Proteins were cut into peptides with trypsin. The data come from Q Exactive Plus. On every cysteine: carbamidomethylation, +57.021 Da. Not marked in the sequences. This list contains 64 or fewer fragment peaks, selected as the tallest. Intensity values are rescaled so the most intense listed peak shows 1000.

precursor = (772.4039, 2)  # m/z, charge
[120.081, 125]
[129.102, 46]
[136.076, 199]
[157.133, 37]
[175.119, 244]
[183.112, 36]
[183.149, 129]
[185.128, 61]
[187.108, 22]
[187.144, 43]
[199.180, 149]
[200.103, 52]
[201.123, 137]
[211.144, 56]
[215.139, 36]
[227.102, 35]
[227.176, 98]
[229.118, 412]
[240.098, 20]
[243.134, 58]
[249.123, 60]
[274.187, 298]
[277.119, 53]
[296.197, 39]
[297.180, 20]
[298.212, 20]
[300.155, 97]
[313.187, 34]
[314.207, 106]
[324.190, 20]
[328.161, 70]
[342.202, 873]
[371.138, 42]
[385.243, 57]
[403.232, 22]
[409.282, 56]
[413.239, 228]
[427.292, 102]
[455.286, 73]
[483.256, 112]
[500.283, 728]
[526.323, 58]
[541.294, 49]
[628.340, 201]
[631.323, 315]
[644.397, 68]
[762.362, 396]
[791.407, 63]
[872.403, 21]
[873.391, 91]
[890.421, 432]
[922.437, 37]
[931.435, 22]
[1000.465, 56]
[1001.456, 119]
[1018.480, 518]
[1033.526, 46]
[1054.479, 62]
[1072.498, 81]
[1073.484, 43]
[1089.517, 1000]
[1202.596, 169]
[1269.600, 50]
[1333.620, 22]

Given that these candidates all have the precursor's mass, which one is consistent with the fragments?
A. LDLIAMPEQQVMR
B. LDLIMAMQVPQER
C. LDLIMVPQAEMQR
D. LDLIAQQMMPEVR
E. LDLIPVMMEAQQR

Candidate D.

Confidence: confident
Fragment assignments: 175.12 y1; 274.19 y2; 403.23 y3; 500.28 y4; 631.32 y5; 762.36 y6; 890.42 y7; 1018.48 y8; 1089.52 y9; 1202.60 y10; 229.12 b2; 342.20 b3; 455.29 b4; 526.32 b5; 483.26 y4-NH3; 872.40 y7-H2O; 873.39 y7-NH3; 1000.47 y8-H2O; 1001.46 y8-NH3; 1072.50 y9-NH3; 324.19 b3-H2O; 201.12 a2; 314.21 a3; 427.29 a4; 157.13 int IA-CO; 185.13 int IA; 199.18 int LI-CO; 200.10 int AQ; 227.10 int PE; 227.18 int LI; 298.21 int LIA; 313.19 int IAQ; 328.16 int AQQ; 413.24 int DLIA